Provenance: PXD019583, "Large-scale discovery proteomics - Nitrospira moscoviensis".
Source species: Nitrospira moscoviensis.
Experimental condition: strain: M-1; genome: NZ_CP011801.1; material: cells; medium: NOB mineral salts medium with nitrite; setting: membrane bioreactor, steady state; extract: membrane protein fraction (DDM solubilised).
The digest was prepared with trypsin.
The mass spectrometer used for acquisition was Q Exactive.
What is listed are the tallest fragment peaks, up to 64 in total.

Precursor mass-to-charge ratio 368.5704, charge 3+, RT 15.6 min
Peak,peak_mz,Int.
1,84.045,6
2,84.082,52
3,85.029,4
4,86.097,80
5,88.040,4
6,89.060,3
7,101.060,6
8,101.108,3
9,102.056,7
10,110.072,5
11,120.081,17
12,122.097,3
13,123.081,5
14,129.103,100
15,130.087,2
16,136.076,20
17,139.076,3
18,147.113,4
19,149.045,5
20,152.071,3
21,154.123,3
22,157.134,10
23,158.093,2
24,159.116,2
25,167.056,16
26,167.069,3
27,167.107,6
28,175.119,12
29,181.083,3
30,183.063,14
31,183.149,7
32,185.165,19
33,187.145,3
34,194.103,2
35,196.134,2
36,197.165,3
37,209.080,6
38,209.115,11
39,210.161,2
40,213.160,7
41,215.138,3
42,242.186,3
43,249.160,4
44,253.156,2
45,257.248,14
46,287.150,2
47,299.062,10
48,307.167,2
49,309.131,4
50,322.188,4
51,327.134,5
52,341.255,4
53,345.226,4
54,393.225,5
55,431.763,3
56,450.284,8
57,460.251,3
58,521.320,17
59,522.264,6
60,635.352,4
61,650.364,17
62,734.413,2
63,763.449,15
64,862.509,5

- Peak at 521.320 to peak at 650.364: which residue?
  The interval measures 129.044 and matches glutamate (E), residue mass 129.043.

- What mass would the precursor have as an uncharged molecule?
  1102.689 Da. Working: subtract the proton mass 1.00728 from the m/z, then multiply by 3.

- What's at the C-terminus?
  Lysine (K).

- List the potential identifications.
  LKVLEAFRK
Chance of being right: 99%

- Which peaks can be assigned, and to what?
  84.045 is immonium E-H2O, 84.082 is immonium K-NH3, 86.097 is immonium L/I, 101.108 is immonium K, 102.056 is immonium E, 120.081 is immonium F, 129.103 is y1-H2O, 130.087 is y1-NH3, 147.113 is y1, 242.186 is b2, 341.255 is b3, 431.763 is y7^2, 450.284 is y3, 521.320 is y4, 650.364 is y5, 763.449 is y6, 862.509 is y7

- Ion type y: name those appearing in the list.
  y1, y3, y4, y5, y6 and y7.

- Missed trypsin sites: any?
  Missed sites: 2, after K2 and R8.

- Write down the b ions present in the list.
  b2 and b3.